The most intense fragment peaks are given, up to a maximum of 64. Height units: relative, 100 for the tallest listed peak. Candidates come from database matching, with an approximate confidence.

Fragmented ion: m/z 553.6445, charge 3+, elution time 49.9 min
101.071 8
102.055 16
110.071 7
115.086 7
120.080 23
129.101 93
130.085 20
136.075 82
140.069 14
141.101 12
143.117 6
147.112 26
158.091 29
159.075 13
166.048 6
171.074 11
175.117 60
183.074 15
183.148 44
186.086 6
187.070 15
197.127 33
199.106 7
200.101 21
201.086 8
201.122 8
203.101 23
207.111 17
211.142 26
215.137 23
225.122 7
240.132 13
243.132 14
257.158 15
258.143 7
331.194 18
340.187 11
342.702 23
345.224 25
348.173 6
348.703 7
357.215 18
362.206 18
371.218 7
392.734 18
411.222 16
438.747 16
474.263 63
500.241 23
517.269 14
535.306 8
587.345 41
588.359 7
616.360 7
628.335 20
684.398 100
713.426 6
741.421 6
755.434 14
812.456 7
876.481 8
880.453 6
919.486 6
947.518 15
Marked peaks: 102.055: imm(E); 136.075: imm(Y); 158.091: y1-17; 175.117: y1; 183.074: internal EA-18; 183.148: internal PL-28; 201.086: internal EA; 201.122: a2; 211.142: internal PL; 215.137: internal LE-28; 225.122: internal LE-18; 243.132: internal LE; 257.158: y2-17; 342.702: y6^2; 345.224: y3; 362.206: b6-18^2; 411.222: internal APLE; 474.263: y4; 500.241: b4; 587.345: y5; 628.335: b5; 684.398: y6; 713.426: a6; 741.421: b6; 755.434: y7
Suggested sequence: IDRDKLYAPLEAVR
ID confidence: 99%
Precursor error: -2.1 ppm; Cleavages seen: 9 of 13; Source protein: Large ribosomal subunit protein uL1 (rplA, P48950); Neutral mass: 1657.912 Da; Residues whose order the peaks leave open: I1-D4, A12-V13

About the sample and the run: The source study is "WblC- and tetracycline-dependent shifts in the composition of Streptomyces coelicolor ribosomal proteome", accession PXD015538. Species: Streptomyces coelicolor A3(2). Recorded for this sample: strain: A3(2); material: 70S ribosome fraction; genotype: wild type; treatment: untreated. Protease for the digest: trypsin. Fragmentation: HCD; instrument: Q Exactive.